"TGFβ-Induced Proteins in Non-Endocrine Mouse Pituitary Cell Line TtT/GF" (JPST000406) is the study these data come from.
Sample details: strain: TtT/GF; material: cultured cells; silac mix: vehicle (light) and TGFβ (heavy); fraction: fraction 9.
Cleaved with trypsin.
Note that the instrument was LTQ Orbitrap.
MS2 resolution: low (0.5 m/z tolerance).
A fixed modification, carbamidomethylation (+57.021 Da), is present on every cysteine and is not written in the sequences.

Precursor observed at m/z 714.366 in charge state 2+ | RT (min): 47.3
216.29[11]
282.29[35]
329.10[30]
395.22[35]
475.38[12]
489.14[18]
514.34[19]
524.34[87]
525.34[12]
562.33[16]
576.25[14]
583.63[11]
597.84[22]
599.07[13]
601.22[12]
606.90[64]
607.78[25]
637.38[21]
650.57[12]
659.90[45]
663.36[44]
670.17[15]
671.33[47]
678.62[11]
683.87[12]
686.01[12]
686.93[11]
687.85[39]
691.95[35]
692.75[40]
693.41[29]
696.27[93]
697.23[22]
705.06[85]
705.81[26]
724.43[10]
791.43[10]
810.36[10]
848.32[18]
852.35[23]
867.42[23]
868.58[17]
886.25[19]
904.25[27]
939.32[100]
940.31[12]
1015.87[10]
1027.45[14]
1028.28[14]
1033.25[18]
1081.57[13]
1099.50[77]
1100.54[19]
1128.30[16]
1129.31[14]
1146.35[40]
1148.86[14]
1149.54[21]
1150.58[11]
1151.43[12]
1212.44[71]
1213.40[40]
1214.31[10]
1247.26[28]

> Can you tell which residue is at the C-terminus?
R, that is, arginine.

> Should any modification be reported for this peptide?
Yes, modified as follows: a heavy SILAC label on R12.

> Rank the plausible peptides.
SQLCSQSLEITR[+6.0201]
P(correct): 0.99

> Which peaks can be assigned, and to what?
282.29 is y2; 329.10 is b3; 395.22 is y3; 489.14 is b4; 524.34 is y4; 525.34 is y4 isotope; 576.25 is b5; 606.90 is y10^2+; 637.38 is y5; 671.33 is y11^2+; 705.06 is precursor-H2O^2+; 724.43 is y6; 852.35 is y7; 886.25 is b8-H2O; 904.25 is b8; 939.32 is y8; 940.31 is y8 isotope; 1033.25 is b9; 1099.50 is y9; 1100.54 is y9 isotope; 1128.30 is b10-H2O; 1129.31 is b10-H2O isotope; 1146.35 is b10; 1212.44 is y10; 1213.40 is y10 isotope

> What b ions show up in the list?
b3, b4, b5, b8, b9 and b10.

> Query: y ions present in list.
y2, y3, y4, y5, y6, y7, y8, y9, y10 and y11.

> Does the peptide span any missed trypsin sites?
Missed cleavages: none.

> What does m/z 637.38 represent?
What appears at m/z 637.38 is y5, namely the last 5 residues (LEITR), charge 1+.